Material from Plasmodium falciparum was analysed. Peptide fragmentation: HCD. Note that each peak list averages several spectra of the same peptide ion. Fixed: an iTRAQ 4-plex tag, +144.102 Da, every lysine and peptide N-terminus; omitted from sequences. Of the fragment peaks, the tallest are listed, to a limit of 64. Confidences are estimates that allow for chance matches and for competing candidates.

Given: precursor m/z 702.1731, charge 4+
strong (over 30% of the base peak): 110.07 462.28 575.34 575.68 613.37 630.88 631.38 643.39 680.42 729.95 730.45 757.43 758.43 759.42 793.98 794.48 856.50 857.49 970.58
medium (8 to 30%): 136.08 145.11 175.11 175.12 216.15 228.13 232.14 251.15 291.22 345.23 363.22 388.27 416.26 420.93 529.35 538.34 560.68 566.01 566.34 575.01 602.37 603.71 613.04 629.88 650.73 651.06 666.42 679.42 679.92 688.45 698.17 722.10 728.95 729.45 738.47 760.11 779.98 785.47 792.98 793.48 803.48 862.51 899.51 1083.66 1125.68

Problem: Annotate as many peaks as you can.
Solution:
794.48,b(12)++ 13C
793.98,b(12)++
856.50,y(8)
680.42,b(10)++
110.07,imm(H)
857.49,y(16)-NH3++
757.43,y(7)
575.68,b(13)+++ 13C
758.43,y(7) 13C
730.45,b(11)++ 13C
729.95,b(11)++
643.39,y(6)
575.34,b(13)+++
631.38,b(9)++ 13C
462.28,b(3)
630.88,b(9)++
613.37,b(14)+++ 13C
759.42,y(7) 13C2
613.04,b(14)+++
416.26,y(4)
651.06,b(15)+++ 13C
363.22,b(2)
803.48,b(6)
529.35,y(5)
650.73,b(15)+++
175.12,y(1)
602.37,b(8)++
145.11,intact tag
228.13,int(VQ)
216.15,b(1)
232.14,y(2)
538.34,b(7)++
251.15,int(HL)
862.51,b(13)++
785.47,b(6)-H2O
345.23,y(3)
688.45,b(5)

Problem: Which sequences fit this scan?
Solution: AFVLIDKQGVVQHLLVNNLAIGR (prob. 0.99)

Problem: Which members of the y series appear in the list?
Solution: y1, y2, y3, y4, y5, y6, y7 and y8.